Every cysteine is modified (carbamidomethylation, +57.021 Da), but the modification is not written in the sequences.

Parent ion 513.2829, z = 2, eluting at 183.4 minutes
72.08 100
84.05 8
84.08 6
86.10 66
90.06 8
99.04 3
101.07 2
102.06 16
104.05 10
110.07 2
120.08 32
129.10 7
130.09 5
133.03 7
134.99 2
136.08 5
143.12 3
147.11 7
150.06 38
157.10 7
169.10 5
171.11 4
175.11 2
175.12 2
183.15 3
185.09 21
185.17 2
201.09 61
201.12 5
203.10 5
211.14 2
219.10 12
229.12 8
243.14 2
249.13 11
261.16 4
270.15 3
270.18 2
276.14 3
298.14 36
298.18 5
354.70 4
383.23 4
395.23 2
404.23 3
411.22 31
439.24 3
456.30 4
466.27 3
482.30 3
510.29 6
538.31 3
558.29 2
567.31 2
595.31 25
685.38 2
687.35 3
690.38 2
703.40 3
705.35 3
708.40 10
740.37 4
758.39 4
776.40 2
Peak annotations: y1+ +A at 90.06 | y2+ +E at 219.10 | b2+ +SP at 185.09 | b3+ +L at 298.18 | b4+ +P at 395.23 | b5+ +A at 466.27 | b6+ +E at 595.31 | b7+ +L at 708.40 | y2-H2O+ at 201.09 | b7-H2O+ at 690.38 | a2+ at 157.10 | a3+ at 270.18 | a6+ at 567.31 | int(PA) at 169.10 | int(PL-CO) at 183.15 | int(VE-CO) at 201.12 | int(PL) at 211.14 | int(VE) at 229.12 | int(EL) at 243.14 | int(PAE) at 298.14 | int(LPAE) at 411.22 | int(PAELV) at 510.29 | V immonium at 72.08 | E-H2O immonium at 84.05 | L/I immonium at 86.10 | E immonium at 102.06
Top hit: SPLPAELVEA
Posterior probability: 0.99
Molecular formula: C46H76N10O16 | Calculated mass: 1024.5441 Da | Precursor error: +7.0 ppm | Matched intensity: 68% | Bonds covered: 8 of 9 | Protein's organism: Caenorhabditis elegans | Order taken from the database: S1-P2

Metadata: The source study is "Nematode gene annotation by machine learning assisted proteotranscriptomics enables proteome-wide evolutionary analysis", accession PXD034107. Organism of origin: Caenorhabditis elegans. The sample: fraction: gel slice 7. The enzyme used for digestion was trypsin. Tandem mass spectra were obtained on Q Exactive by means of HCD fragmentation.